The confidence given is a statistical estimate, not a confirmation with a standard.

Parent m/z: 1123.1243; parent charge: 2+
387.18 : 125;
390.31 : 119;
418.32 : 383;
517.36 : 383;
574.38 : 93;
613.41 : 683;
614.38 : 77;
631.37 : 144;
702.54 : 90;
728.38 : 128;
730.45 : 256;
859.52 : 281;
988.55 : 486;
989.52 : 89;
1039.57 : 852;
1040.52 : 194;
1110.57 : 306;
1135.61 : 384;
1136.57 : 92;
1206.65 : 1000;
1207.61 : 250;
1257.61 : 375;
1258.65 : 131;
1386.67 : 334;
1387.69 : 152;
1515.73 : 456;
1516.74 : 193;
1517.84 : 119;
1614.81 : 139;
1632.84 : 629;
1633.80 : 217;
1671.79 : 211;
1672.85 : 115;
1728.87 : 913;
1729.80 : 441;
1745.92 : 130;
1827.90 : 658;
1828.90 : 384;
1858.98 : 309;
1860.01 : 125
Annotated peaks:
387.18: y3
390.31: a1
418.32: b1
517.36: b2
574.38: b3
613.41: y5 or b4-H2O
631.37: b4
702.54: a5
728.38: y6
730.45: b5
859.52: b6
988.55: b7
989.52: b7 13C
1039.57: y9
1040.52: y9 13C
1110.57: y10
1135.61: b8
1136.57: b8 13C
1206.65: b9
1207.61: b9 13C
1257.61: y11
1258.65: y11 13C
1386.67: y12
1387.69: y12 13C
1515.73: y13
1516.74: y13 13C
1517.84: b12
1614.81: y14
1632.84: b13
1633.80: b13 13C
1671.79: y15
1672.85: y15 13C
1728.87: y16
1729.80: y16 13C
1745.92: b14
1827.90: y17
1828.90: y17 13C
1858.98: b15
1860.01: b15 13C
Peptide: [TMTpro]-LVGGVEEFAPTLDLLPDR - 99%
Intensity explained: 99%; Species: Streptomyces formicae; Observed mass: 2244.234 Da; Stretches of unproven order: P10-L12, P16-R18

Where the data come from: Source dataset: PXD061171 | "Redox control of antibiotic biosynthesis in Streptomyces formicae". Sample from Streptomyces formicae. Proteins were digested with trypsin. Spectra were acquired by CID fragmentation; the instrument was Orbitrap Eclipse. Expect fragment mass errors of up to 0.5 m/z.